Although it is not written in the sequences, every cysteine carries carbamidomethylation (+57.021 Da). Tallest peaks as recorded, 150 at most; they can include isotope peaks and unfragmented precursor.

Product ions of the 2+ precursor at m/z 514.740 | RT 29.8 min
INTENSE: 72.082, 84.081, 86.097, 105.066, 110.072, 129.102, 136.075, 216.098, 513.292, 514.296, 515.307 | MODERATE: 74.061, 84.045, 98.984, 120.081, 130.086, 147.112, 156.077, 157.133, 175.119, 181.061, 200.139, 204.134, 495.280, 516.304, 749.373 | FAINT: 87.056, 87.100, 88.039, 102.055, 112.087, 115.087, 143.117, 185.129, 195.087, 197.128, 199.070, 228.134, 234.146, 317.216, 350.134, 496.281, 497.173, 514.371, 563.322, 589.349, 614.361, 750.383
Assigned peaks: 84.045 Q-NH3 immonium, 84.081 K-NH3 immonium, 86.097 L/I immonium, 87.100 L/I immonium isotope, 88.039 D immonium, 129.102 y1-H2O, 130.086 y1-NH3, 136.075 Y immonium, 147.112 y1, 199.070 b2-NH3, 204.134 y2, 216.098 b2, 317.216 y3, 350.134 internal ADY, 497.173 internal ADYM(ox), 563.322 y5-CH4SO
Top candidate: SQADYM(ox)LGK
Probability: 0.95
Not ruled out: none
Modifications: oxidation on M6 | Elemental formula: C43H69N11O16S | Explained intensity: 41% | Neutral mass: 1027.465 Da | Order not fixed by the main ion series: S1-Q2, A3-M6

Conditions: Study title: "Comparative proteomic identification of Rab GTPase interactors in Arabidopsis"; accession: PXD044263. Sample species: Arabidopsis thaliana. Proteolytic enzyme: trypsin. Instrument | Q Exactive.